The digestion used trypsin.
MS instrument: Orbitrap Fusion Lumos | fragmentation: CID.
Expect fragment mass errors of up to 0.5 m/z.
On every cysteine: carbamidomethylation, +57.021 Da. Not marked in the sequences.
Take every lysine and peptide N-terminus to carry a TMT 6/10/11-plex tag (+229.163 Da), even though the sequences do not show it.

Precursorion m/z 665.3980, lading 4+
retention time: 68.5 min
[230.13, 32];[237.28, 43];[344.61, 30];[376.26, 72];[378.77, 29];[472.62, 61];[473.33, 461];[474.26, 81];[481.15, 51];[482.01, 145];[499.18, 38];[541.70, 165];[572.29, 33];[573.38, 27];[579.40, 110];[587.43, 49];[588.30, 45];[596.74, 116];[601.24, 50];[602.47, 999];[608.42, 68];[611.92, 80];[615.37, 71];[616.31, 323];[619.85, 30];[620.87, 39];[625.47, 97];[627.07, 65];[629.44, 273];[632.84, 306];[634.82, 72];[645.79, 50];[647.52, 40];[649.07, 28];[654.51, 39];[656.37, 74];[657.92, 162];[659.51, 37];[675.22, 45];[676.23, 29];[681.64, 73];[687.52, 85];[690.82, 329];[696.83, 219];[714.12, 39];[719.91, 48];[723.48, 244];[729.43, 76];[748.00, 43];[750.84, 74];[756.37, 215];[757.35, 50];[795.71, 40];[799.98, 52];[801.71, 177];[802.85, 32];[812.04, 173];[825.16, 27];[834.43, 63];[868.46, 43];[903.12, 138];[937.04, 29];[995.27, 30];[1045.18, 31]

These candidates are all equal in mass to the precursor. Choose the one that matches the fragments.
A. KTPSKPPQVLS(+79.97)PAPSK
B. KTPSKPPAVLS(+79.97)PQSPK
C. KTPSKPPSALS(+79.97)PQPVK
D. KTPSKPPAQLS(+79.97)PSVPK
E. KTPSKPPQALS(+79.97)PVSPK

(D)
Matched b and y ion counts: 9 for A, 13 for B, 12 for C, 23 for D and 19 for E.

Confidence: 99%
Assigned peaks: y1 376.26, y2 473.33, y2 M+1 474.26, b9^3 541.70, y3 572.29, b10^3 579.40, b1 587.43, y12^3 596.74, b11-H3PO4^3 602.47, y14^3 or y10-H2O^2 657.92, y4 659.51, b13^3 or b14-H3PO4^3 696.83, b8^2 748.00, y5 756.37, y5 M+1 757.35, b9^2 812.04, b11-H3PO4^2 903.12, b13-H3PO4^2 995.27